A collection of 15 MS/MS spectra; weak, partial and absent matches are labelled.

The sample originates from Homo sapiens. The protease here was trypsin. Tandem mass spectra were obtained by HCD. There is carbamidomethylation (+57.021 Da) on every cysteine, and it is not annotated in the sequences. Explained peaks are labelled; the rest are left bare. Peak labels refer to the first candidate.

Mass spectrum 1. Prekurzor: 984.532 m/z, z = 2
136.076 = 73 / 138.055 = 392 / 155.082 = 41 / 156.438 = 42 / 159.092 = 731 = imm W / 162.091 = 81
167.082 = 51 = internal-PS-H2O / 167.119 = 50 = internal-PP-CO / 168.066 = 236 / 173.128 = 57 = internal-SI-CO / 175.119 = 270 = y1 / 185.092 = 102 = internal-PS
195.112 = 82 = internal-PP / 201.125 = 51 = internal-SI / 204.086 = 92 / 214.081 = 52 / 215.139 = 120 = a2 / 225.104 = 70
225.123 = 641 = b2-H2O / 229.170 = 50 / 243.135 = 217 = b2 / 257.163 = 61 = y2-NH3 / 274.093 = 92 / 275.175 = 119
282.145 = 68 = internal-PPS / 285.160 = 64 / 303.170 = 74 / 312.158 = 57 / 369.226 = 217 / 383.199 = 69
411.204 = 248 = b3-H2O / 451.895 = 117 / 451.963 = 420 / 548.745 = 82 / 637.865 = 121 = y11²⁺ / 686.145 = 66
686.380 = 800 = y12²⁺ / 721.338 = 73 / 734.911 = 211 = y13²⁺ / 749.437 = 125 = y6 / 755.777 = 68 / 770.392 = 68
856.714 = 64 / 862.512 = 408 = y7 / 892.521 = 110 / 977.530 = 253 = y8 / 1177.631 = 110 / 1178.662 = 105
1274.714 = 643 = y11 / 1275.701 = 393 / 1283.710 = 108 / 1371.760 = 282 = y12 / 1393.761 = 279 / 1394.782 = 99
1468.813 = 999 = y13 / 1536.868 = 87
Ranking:
- [+42.0106]-VTWAPPPSIDLTNFLVR: 99%
Formula: C93H142N22O25
Bonds covered: 8 of 16
Source protein: Fibronectin (FN1, P02751)
Order not shown by the fragments: V1-T2, W3-A4, P7-I9, T12-V16

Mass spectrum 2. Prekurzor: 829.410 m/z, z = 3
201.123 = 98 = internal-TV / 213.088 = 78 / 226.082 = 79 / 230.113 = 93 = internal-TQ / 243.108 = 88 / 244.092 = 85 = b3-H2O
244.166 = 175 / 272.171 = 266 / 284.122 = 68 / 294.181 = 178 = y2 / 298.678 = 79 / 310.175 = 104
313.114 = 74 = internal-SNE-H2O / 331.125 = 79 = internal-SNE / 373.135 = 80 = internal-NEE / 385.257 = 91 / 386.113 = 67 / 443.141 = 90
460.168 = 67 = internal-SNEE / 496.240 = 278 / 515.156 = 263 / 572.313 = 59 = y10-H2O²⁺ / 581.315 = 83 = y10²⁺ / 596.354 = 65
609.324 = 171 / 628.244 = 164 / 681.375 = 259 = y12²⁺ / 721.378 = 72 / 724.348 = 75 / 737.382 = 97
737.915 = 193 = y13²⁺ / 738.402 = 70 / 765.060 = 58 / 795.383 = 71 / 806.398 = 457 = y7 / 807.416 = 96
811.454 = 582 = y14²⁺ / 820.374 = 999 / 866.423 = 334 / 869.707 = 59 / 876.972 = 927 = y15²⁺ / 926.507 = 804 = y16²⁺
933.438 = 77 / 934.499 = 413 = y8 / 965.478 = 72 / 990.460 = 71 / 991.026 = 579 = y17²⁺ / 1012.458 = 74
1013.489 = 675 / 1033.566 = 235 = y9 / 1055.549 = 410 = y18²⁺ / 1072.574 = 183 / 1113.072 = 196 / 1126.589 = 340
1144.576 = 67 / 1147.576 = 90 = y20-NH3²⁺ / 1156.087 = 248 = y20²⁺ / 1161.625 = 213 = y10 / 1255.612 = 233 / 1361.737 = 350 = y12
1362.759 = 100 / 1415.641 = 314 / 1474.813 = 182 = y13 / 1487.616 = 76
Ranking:
- SSSNEEVMFLTVQVKGPTQEFK with an M+1 precursor: 55%
- SSSN[+0.9840]EEVMFLTVQVKGPTQEFK: 35%
Either deamidation, or the instrument picked a heavier isotope.
Source protein: Alpha-2-macroglobulin (A2M, P01023)

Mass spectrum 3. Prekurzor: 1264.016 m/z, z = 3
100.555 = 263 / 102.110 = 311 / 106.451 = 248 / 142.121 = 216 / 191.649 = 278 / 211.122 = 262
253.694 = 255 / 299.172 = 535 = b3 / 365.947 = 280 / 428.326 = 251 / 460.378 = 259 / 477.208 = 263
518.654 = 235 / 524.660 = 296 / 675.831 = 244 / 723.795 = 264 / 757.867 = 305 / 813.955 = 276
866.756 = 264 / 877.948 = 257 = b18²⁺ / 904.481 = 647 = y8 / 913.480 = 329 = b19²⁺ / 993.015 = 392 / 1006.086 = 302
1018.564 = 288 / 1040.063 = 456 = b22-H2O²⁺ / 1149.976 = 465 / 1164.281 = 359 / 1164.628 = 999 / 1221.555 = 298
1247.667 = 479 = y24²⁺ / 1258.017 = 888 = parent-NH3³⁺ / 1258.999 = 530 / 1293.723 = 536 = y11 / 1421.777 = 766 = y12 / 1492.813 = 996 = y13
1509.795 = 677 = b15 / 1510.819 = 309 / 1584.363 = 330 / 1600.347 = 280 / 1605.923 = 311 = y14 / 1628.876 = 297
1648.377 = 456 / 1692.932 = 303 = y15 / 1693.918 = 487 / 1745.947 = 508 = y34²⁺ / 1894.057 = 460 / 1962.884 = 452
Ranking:
- IANPVEGSSGRQVTITGSAASISLAQYLINARLSSEK with an M+1 precursor: 90%
Formula: C162H274N48O56
Bonds covered: 11 of 36
Source protein: Poly(rC)-binding protein 1 (PCBP1, Q15365)
Order not shown by the fragments: I1-N3, P4-V13, T14-I15, T16-S18, A20-I22, Y27-I29, N30-K37

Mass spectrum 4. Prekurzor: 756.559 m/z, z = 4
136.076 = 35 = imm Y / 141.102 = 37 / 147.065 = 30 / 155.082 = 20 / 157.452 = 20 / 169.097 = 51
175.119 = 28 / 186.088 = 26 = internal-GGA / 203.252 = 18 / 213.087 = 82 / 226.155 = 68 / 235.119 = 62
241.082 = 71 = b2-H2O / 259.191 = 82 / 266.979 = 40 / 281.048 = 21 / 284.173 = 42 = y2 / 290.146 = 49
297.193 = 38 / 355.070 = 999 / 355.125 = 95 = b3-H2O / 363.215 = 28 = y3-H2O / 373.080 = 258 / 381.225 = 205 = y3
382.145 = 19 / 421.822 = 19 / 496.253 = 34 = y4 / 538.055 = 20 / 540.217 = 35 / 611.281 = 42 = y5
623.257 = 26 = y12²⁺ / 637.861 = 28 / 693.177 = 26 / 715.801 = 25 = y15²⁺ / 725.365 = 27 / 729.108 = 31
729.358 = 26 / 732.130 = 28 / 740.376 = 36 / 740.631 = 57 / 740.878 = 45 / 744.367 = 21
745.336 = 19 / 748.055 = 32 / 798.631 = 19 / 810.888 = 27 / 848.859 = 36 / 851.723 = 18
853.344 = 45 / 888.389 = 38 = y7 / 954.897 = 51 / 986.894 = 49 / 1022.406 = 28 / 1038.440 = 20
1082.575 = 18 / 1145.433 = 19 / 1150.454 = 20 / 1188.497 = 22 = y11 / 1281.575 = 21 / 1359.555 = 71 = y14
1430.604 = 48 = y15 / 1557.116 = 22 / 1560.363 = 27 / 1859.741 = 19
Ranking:
- [+42.0106]-TDNAGDQHGGGGGGGGGAGAAGGGGGGENYDDPHK: 90%
Formula: C118H171N43O52
Bonds covered: 9 of 34
Source protein: Heterogeneous nuclear ribonucleoprotein L (HNRNPL, P14866)
Order not shown by the fragments: T1-A20, G25-E28, N29-Y30, H34-K35

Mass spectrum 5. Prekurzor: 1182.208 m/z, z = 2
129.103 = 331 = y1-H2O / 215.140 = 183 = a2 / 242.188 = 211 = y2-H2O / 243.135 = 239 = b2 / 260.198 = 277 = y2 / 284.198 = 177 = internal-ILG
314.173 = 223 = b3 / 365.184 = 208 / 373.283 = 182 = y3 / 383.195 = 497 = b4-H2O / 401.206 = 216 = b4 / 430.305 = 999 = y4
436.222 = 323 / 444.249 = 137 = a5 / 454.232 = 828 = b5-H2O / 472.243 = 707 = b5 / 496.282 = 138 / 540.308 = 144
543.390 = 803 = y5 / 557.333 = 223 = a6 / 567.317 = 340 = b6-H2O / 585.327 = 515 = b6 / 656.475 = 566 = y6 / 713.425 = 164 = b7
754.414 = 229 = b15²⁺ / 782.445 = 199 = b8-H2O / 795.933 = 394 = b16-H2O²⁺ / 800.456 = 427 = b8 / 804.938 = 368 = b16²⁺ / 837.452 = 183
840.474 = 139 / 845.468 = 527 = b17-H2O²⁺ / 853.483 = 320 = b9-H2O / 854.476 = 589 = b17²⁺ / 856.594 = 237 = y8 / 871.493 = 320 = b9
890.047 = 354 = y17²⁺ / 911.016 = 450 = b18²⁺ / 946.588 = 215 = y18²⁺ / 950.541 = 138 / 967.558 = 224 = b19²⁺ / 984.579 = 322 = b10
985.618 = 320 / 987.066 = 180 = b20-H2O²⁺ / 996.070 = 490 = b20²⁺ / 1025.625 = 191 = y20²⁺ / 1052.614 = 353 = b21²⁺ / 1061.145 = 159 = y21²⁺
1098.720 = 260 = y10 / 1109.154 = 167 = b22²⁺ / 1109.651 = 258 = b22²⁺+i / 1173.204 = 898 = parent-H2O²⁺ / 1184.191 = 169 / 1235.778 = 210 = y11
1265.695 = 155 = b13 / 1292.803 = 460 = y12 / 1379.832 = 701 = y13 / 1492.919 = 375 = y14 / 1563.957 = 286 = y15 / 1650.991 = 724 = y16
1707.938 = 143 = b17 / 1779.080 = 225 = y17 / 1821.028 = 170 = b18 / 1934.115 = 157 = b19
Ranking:
- ELASALKSALSGHLETVILGLLK: 99%
Formula: C107H187N27O32
Bonds covered: 20 of 22
Order not shown by the fragments: E1-L2, L14-E15

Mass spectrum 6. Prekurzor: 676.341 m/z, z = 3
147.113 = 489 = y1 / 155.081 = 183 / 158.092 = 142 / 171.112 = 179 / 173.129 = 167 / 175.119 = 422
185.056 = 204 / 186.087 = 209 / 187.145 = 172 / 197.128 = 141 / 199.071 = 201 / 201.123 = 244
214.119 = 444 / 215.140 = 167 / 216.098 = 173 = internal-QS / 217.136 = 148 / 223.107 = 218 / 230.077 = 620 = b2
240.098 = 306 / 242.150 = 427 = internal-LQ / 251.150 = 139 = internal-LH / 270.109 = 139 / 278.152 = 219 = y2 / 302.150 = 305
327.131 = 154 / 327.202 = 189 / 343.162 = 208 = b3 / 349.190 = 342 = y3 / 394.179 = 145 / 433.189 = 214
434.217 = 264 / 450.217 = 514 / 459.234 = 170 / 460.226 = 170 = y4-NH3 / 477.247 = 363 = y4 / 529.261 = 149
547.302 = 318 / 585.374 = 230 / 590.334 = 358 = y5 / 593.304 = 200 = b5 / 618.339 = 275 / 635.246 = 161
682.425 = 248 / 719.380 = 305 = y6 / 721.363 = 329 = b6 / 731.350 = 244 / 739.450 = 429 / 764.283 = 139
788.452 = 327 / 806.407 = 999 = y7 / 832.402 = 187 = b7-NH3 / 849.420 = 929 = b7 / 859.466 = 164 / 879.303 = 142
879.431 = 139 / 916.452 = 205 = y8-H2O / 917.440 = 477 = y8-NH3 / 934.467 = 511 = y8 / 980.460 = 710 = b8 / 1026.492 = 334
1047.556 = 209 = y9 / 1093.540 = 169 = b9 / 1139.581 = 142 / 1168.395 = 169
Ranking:
- DNLLHQQMLQSEIQAMK: 99%
Formula: C85H143N25O28S2
Bonds covered: 14 of 16
Source protein: Protein-tyrosine kinase 6 (PTK6, Q13882)
Order not shown by the fragments: D1-N2, L4-H5

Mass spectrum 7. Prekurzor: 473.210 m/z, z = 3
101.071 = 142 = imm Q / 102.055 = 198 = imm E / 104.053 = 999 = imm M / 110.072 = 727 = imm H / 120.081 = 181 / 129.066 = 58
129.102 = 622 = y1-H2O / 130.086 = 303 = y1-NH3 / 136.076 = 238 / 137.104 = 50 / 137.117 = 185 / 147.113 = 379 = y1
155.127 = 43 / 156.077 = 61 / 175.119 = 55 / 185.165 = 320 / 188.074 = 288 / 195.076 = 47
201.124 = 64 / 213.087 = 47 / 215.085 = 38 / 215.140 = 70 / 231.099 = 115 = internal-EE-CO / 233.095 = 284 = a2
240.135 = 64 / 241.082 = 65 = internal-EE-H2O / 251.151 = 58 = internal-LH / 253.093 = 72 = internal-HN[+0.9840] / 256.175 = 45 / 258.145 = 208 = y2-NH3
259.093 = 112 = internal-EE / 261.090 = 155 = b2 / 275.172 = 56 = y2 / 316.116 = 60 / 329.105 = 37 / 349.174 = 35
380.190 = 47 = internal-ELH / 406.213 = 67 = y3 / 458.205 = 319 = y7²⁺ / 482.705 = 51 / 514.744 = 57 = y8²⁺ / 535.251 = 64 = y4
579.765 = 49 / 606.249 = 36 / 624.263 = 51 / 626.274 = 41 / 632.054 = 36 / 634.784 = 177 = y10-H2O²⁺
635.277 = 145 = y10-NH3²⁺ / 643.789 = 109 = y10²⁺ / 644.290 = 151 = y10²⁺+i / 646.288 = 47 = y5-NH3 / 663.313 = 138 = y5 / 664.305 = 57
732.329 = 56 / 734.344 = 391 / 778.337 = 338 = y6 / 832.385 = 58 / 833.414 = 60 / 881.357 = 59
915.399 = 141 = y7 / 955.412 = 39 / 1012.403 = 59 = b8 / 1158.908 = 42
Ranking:
- MEELHN[+0.9840]QEMQK: 90%
- MEELHNQ[+0.9840]EMQK: 10%
The peaks do not settle the modification site.
Formula: C57H92N16O22S2
Bonds covered: 10 of 10
Source protein: Splicing factor, proline- and glutamine-rich (SFPQ, P23246)
Order not shown by the fragments: none

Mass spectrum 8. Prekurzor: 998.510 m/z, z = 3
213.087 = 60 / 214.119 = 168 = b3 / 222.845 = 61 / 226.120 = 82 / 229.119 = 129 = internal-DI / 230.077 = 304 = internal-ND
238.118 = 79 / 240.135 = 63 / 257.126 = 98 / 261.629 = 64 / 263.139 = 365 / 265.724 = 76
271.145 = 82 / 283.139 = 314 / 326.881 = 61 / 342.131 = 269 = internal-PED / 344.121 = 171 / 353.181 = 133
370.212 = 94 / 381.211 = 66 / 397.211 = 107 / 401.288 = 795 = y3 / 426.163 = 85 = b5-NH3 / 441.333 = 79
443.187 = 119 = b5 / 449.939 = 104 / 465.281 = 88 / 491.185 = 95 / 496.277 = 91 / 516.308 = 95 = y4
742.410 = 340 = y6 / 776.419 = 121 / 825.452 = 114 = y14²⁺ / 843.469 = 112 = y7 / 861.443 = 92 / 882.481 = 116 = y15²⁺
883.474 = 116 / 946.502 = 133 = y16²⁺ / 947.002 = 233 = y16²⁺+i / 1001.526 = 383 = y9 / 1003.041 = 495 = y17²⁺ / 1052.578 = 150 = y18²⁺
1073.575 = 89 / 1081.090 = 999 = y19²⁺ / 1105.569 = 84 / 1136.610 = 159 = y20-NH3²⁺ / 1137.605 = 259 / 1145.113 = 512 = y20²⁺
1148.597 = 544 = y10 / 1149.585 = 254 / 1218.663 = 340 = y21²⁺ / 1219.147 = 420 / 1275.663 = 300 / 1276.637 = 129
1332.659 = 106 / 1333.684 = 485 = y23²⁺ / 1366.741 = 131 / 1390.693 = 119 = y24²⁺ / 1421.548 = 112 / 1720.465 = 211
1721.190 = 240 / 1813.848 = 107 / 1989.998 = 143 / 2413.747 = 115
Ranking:
- GGVNDN[+0.9840]FQGVLQNVRFVFGTTPEDILR: 85%
- GGVN[+0.9840]DNFQGVLQNVRFVFGTTPEDILR: 5%
- GGVNDNFQ[+0.9840]GVLQNVRFVFGTTPEDILR: 5%
The peaks do not settle the modification site.
Formula: C133H205N37O42
Bonds covered: 17 of 26
Source protein: Thrombospondin-1 (THBS1, P07996)
Order not shown by the fragments: G1-V3, V14-V17, G19-T20, P22-E23, I25-R27

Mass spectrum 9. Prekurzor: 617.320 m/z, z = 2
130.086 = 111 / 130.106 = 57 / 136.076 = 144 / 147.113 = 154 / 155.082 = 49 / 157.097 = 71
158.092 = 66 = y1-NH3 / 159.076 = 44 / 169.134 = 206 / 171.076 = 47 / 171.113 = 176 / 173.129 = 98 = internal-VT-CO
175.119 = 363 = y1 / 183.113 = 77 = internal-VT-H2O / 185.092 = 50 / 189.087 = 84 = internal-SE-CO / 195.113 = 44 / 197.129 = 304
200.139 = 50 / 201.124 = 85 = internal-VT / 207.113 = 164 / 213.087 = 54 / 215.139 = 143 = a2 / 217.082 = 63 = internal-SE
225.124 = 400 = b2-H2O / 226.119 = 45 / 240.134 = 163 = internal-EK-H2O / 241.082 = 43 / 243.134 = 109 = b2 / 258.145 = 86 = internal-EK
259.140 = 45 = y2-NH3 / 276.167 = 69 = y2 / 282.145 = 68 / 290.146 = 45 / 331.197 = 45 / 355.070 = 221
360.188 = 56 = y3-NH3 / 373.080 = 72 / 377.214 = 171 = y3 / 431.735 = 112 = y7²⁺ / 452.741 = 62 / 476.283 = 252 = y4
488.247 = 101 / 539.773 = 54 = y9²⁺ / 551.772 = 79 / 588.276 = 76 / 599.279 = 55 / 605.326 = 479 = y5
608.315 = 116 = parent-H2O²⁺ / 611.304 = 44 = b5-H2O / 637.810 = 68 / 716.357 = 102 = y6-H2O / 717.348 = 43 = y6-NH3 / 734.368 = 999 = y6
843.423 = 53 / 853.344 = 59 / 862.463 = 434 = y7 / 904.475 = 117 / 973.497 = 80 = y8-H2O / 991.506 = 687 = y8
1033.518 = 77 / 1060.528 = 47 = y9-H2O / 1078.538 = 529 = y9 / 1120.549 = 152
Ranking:
- [+42.0106]-ISEKEEVTTR: 99%
Formula: C51H88N14O21
Bonds covered: 9 of 9
Source protein: Lamin-B2 (LMNB2, Q03252)
Order not shown by the fragments: none

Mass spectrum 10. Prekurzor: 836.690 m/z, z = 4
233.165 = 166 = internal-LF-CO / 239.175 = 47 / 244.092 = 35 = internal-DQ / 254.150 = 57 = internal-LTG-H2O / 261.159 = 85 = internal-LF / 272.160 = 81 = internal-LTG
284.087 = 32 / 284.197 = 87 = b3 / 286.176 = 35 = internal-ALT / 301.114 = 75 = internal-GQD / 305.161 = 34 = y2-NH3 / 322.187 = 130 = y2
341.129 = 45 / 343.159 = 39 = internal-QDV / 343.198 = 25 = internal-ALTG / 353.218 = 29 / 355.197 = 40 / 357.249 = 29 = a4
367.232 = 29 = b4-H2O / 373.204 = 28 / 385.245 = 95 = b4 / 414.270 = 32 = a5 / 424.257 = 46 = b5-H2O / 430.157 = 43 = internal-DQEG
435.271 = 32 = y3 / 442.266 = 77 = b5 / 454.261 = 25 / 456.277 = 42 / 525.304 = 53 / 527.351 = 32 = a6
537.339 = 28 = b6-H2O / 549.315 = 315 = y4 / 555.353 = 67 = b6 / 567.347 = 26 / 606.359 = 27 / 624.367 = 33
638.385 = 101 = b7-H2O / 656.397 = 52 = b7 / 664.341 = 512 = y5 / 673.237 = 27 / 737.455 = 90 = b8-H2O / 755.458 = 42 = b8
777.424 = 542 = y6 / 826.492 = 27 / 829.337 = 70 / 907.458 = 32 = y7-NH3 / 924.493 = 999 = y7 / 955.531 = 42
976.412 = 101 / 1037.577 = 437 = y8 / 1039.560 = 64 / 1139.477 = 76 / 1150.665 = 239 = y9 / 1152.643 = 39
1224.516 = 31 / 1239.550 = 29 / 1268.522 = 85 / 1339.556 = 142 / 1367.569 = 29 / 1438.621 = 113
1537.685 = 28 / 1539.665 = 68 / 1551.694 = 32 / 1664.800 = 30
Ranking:
- VALTGLTVAEYFRDQEGQDVLLFIDNIFR with an M+1 precursor: 85%
- anything else: 15%
Formula: C153H236N38O46
Bonds covered: 14 of 28
Source protein: ATP synthase F(1) complex subunit beta, mitochondrial (ATP5F1B, P06576)
Order not shown by the fragments: V1-L3, A9-V20, F28-R29

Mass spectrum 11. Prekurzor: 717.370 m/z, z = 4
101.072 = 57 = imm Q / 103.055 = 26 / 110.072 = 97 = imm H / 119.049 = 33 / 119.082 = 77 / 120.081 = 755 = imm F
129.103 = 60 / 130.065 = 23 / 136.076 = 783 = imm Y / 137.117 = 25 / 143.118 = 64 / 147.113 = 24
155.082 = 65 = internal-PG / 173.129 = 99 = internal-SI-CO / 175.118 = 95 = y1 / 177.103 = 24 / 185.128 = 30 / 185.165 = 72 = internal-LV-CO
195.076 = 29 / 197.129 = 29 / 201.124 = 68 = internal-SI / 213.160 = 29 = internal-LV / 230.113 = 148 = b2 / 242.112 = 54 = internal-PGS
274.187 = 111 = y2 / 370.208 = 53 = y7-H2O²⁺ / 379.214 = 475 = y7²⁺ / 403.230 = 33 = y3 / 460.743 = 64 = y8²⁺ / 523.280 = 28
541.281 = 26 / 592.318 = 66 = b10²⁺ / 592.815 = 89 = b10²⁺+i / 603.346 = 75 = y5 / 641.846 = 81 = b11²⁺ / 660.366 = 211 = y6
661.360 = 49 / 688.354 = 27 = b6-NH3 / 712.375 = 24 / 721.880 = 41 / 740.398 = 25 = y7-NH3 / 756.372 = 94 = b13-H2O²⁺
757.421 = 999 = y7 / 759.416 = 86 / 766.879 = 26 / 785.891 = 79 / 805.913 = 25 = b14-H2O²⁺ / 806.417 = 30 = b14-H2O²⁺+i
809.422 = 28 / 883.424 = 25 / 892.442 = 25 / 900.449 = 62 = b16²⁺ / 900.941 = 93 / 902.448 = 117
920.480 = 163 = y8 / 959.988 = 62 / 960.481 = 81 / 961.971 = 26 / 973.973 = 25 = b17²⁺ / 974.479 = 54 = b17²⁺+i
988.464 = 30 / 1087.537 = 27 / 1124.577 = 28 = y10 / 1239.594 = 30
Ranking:
- TQPLQHHN[+0.9840]LLVCSVNGFYPGSIEVR: 50%
- TQPLQ[+0.9840]HHNLLVCSVNGFYPGSIEVR: 25%
- TQPLQHHNLLVCSVN[+0.9840]GFYPGSIEVR: 10%
The peaks do not settle the modification site.
Source protein: HLA class II histocompatibility antigen, DR beta 4 chain (HLA-DRB4, P13762)

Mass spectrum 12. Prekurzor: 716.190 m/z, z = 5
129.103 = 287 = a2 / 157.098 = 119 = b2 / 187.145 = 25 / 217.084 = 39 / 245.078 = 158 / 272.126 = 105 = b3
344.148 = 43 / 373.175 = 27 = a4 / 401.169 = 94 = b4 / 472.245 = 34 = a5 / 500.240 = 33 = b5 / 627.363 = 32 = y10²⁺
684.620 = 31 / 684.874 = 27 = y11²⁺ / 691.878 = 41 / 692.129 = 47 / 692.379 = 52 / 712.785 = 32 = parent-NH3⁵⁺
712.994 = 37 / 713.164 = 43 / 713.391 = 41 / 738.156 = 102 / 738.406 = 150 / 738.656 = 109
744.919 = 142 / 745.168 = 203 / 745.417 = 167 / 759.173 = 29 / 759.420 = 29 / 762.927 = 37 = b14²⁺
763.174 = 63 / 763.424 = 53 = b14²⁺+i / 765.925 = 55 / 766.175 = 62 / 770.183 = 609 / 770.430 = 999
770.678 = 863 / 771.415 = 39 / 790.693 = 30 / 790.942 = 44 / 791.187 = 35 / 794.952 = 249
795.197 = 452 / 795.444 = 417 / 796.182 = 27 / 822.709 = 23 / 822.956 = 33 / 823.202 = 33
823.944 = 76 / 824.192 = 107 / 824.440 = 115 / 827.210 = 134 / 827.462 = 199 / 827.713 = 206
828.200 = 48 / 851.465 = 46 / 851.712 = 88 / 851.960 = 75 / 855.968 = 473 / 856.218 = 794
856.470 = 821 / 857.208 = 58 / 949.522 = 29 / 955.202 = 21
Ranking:
- GVDEVTIVNILTNRSNAQRQDIAFAYQRRTK: 90%
Formula: C153H254N50O49
Bonds covered: 7 of 30
Source protein: Annexin A2 (ANXA2, P07355)
Order not shown by the fragments: G1-V2, T6-R14, S15-Q20, I22-K31

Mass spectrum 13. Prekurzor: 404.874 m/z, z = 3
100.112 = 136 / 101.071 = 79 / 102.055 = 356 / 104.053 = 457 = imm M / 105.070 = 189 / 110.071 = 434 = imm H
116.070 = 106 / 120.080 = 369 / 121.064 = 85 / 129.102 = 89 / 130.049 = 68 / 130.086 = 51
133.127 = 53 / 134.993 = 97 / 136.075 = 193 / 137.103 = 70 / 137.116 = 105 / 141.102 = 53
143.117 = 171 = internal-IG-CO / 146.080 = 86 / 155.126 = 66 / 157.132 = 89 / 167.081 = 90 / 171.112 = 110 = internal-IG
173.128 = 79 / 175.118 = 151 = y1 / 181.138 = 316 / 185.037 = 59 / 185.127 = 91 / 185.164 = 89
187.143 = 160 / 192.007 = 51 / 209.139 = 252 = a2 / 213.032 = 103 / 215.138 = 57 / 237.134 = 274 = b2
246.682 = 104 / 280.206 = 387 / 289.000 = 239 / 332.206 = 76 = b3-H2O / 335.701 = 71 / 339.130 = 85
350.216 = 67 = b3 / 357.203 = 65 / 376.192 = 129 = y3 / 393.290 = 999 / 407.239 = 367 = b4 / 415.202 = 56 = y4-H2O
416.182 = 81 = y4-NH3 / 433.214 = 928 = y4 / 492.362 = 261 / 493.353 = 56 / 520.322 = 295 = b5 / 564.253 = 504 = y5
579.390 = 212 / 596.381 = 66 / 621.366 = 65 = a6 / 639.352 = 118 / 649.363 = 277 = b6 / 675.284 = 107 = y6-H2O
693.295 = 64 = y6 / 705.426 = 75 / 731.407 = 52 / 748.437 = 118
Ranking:
- HVIGLQ[+0.9840]MGSNR: 99%
Formula: C50H85N17O16S
Bonds covered: 8 of 10
Source protein: Transgelin (TAGLN, Q01995)
Order not shown by the fragments: H1-V2, S9-N10

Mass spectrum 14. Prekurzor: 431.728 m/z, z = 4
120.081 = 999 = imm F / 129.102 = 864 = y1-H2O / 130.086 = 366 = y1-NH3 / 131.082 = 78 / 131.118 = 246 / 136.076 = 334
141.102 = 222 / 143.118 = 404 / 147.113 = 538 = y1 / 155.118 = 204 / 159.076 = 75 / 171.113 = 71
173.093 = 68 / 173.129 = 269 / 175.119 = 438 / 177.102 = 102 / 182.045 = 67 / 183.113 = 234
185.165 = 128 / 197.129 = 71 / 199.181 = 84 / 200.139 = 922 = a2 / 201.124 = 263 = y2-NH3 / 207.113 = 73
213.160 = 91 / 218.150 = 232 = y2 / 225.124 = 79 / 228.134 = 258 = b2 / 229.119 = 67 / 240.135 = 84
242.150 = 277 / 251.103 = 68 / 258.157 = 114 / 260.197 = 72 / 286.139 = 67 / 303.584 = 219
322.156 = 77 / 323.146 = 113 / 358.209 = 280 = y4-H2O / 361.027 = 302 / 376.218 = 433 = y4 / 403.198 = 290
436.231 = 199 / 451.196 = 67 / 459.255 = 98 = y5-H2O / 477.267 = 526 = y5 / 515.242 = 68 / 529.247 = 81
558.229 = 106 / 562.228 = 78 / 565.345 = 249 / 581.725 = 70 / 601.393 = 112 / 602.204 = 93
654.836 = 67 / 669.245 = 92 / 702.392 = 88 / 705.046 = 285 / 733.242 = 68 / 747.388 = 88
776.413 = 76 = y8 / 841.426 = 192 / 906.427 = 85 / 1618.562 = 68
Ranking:
- NLGLFQHHDAITGTAK with an M+1 precursor: 75%
- N[+0.9840]LGLFQHHDAITGTAK: 15%
Source protein: Alpha-mannosidase 2 (MAN2A1, Q16706)

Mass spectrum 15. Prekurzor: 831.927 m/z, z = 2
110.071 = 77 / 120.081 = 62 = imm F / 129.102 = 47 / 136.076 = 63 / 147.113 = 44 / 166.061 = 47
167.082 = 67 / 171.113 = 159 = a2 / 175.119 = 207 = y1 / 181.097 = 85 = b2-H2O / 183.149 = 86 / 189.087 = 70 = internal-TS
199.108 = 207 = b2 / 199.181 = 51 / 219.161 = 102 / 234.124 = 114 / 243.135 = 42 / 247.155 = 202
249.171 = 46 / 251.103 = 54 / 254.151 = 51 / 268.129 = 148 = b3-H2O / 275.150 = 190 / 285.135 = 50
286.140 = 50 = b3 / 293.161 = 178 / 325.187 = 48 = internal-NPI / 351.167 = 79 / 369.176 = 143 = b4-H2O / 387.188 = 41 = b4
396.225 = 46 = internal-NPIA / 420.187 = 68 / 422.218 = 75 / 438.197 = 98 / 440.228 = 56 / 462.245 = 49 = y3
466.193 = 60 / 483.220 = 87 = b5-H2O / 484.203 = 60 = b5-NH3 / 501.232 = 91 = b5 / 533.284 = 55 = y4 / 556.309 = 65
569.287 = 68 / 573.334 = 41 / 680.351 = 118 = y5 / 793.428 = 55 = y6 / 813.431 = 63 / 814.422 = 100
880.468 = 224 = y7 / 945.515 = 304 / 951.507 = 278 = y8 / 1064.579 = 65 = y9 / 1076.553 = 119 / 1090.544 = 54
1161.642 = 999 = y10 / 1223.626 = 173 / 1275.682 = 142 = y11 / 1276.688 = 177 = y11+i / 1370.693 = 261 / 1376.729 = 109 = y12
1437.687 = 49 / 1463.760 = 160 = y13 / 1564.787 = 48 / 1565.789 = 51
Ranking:
- PTSTNPIASIFAWTR with an M+1 precursor: 90%
Formula: C76H116N20O22
Bonds covered: 12 of 14
Source protein: Isocitrate dehydrogenase [NADP], mitochondrial (IDH2, P48735)
Order not shown by the fragments: P1-T2, W13-T14